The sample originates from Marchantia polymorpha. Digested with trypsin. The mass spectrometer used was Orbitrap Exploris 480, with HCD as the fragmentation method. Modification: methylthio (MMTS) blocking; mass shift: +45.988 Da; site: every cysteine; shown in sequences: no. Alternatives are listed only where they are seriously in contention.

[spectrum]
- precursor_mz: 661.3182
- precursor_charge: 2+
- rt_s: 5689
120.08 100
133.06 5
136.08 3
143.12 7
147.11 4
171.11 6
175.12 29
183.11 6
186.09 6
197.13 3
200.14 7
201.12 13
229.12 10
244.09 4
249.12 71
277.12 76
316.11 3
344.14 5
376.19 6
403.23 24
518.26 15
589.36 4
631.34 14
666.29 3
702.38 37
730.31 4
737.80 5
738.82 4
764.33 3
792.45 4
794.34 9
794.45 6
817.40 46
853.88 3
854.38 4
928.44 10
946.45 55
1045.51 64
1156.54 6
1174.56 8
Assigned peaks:
175.12	y1 +R
403.23	y3 +LD
518.26	y4 +D
631.34	y5 +L
702.38	y6 +A
817.40	y7 +D
946.45	y8 +E
1045.51	y9 +V
1174.56	y10 +E
277.12	b2 +FE
376.19	b3 +V
928.44	y8-H2O
1156.54	y10-H2O
249.12	a2
201.12	internal-EV-CO
229.12	internal-EV
316.11	internal-EDA
344.14	internal-VED
120.08	immonium F
Interpretation: FEVEDALDLDR - very high
PTMs: none
Calculated mass: 1320.6198 Da
Precursor mass error: +1.6 ppm
Intensity explained: 86%
From protein: Protein kinase domain-containing protein (AXG93_3310s1170, A0A176W0X2)
Species: Marchantia polymorpha
Neutral mass: 1320.622 Da